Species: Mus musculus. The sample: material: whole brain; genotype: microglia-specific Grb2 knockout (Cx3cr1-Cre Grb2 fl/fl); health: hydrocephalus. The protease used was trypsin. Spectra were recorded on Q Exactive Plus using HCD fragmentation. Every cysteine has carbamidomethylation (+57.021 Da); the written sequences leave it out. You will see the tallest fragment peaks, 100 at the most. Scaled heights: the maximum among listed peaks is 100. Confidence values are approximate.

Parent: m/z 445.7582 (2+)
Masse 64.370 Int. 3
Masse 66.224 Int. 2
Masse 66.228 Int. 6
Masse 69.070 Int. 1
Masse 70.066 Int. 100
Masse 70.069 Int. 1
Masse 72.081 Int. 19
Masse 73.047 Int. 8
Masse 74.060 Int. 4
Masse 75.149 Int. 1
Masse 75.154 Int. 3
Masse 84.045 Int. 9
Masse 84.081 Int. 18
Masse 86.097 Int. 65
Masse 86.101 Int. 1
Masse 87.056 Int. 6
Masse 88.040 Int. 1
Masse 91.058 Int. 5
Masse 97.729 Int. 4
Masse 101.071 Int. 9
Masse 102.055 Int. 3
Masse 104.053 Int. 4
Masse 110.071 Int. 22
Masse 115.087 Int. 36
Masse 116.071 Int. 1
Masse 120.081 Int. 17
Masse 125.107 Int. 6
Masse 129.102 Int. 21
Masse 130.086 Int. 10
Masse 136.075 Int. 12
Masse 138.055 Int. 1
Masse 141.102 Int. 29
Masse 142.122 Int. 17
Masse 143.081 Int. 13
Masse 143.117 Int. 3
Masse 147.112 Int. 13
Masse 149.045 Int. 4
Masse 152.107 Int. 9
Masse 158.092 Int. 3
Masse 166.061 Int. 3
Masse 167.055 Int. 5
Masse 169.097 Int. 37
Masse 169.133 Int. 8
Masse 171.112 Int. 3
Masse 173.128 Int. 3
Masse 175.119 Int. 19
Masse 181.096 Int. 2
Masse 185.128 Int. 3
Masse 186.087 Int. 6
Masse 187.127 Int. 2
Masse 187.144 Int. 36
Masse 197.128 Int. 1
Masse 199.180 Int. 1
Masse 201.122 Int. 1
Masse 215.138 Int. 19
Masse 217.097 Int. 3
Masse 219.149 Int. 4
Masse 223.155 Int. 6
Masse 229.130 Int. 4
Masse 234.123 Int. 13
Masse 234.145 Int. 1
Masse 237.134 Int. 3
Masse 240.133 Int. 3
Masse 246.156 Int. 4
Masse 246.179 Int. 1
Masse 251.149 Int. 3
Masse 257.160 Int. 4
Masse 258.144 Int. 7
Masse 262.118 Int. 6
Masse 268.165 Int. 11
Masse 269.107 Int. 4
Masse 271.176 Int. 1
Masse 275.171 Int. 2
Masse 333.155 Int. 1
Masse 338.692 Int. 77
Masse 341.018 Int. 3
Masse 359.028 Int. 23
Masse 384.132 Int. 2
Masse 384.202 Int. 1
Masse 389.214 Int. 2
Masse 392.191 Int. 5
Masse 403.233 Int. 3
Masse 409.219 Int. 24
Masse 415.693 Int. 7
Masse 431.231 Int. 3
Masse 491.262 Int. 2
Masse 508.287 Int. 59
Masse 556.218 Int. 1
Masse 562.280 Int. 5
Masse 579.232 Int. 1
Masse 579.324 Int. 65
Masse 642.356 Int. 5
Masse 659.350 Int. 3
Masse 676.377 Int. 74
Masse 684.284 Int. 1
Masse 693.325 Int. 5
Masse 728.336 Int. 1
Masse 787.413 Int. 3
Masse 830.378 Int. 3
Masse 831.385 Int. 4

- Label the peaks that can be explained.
  175.119: y1 | 246.156: y2 | 409.219: y3 | 508.287: y4 | 579.324: y5 | 676.377: y6 | 338.692: y6^2 | 389.214: y7^2 | 215.138: b2 | 158.092: y1-17 | 229.130: y2-17 | 392.191: y3-17 | 491.262: y4-17 | 659.350: y6-17 | 197.128: b2-18 | 187.144: a2 | 141.102: internal-PA-28 | 143.117: internal-AV-28 | 169.097: internal-PA | 171.112: internal-AV | 268.165: internal-PAV | 431.231: internal-PAVY | 70.066: immonium P | 72.081: immonium V | 74.060: immonium T | 86.097: immonium L/I | 136.075: immonium Y

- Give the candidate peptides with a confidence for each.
  LTPAVYAR
Estimated confidence: 99%

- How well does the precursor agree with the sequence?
  By calculation the m/z is 445.7584, which means an error of -0.3 ppm.

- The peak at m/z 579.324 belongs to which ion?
  m/z 579.324 is y5: the last 5 residues (AVYAR), charge 1+.